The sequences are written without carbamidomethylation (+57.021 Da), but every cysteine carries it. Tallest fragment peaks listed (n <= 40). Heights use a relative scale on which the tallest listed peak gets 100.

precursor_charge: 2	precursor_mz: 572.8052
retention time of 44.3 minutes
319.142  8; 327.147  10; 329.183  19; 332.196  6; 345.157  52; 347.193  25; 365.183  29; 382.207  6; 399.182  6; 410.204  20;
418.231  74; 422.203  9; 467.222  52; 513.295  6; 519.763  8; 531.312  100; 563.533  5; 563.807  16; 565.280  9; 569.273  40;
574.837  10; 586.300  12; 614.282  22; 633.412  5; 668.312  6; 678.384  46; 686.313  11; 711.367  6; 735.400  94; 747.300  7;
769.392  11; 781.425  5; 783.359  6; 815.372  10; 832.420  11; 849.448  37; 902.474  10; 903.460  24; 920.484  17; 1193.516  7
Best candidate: [Gln->pyro-Glu]-QLANGFLAEAK
ID confidence: very strong
PTMs: cyclisation to pyroglutamate on the N-terminus
Calculated monoisotopic mass: 1143.5924 Da
Cleavages seen: 7 of 10
Protein match: Protein translocase subunit SecA (secA, A0A1M5JL05)
Protein positions: 344-354
Neutral mass: 1143.596 Da
Stretches of unproven order: Q1-L2, E9-K11
Assigned peaks: 319.14 is internal-NGF | 329.18 is y3-H2O+ | 332.20 is internal-FLA | 347.19 is y3+ | 382.21 is a4+ | 410.20 is b4+ | 418.23 is y4+ | 467.22 is b5+ | 531.31 is y5+ | 563.81 is precursor-H2O++ | 678.38 is y6+ | 735.40 is y7+ | 832.42 is y8-NH3+ | 849.45 is y8+ | 902.47 is y9-H2O+ | 903.46 is y9-NH3+ | 920.48 is y9+

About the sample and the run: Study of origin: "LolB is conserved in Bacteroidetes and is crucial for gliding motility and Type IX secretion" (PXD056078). The sample originates from Flavobacterium johnsoniae. Proteins were digested with trypsin. Spectrometer: timsTOF Pro.